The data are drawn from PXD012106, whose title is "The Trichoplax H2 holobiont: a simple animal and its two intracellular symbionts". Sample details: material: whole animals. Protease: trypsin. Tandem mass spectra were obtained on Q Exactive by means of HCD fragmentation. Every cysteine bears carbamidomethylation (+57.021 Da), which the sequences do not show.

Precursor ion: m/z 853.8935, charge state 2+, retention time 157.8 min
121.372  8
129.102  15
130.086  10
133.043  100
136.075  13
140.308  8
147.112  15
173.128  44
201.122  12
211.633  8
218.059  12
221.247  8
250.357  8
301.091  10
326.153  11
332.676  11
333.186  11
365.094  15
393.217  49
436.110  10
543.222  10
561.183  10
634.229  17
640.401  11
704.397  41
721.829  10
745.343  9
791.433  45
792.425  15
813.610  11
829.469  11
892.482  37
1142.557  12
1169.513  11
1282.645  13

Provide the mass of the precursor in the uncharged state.
Mass (neutral) 1705.772 Da, computed as (m/z − 1.00728) × 2.

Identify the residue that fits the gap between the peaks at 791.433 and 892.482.
The gap equals 101.049 and corresponds to threonine (T), which has a residue mass of 101.048.

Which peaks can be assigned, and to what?
ion	m/z
y1	147.112
y3	393.217
y6	704.397
y7	791.433
y8	892.482
y10	1142.557
b2	201.122
y1-H2O	129.102
y1-NH3	130.086
y6-CH4SO	640.401
b6-H2O	634.229
a2	173.128
int CG	218.059
int CGM[Oxidation]	365.094
immonium C(cam)	133.043
immonium Y	136.075

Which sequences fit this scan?
SLCGM[Oxidation]SYTSPTIM[Oxidation]VK
Chance of being right: 99%

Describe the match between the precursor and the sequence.
Since the calculated m/z is 853.8935, the error works out to 0.0 ppm.